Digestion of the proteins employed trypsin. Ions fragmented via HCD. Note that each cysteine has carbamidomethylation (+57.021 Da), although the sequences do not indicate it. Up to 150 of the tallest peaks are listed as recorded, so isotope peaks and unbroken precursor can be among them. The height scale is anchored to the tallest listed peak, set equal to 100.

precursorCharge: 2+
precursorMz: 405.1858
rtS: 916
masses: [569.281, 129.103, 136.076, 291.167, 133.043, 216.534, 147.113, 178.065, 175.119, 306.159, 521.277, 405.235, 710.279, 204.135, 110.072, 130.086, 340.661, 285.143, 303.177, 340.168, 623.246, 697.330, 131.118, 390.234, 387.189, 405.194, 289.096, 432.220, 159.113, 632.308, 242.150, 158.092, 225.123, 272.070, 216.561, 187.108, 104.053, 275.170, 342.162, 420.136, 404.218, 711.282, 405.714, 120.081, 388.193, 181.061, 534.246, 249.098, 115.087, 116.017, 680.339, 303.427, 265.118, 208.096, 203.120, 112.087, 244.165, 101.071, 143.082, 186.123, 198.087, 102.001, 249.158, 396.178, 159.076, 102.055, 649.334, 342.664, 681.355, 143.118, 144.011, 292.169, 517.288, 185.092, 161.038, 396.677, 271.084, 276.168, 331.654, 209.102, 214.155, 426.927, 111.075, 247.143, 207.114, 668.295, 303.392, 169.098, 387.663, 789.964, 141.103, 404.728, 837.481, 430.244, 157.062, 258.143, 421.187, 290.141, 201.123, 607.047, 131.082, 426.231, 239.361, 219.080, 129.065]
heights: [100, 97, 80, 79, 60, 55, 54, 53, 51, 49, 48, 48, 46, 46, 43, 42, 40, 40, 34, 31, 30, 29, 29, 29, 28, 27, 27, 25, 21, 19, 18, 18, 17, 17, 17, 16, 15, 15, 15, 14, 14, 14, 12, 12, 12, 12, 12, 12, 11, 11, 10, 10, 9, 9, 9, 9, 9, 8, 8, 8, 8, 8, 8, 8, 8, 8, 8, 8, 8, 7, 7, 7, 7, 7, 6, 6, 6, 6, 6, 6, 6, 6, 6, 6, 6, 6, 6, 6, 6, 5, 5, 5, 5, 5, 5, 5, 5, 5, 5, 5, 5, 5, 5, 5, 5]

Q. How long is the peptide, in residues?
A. 7 residues.

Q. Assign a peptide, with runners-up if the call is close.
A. CQMVSGK, 0.99

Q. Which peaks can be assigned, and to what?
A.
y1-H2O+	129.103
y3+	291.167
a1+	133.043
y1+	147.113
y5+	521.277
y2+	204.135
y1-NH3+	130.086
y4+	390.234
b2+	289.096
y6-NH3+	632.308
b2-NH3+	272.070
y2-NH3+	187.108
M immonium	104.053
b3+	420.136
Q immonium	101.071
y2-H2O+	186.123
parent-H2O++	396.178
y6+	649.334
y3+ 13C	292.169
parent-H2O++ 13C	396.677
b2-H2O+	271.084

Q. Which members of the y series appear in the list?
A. y1, y2, y3, y4, y5 and y6.

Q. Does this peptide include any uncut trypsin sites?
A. No.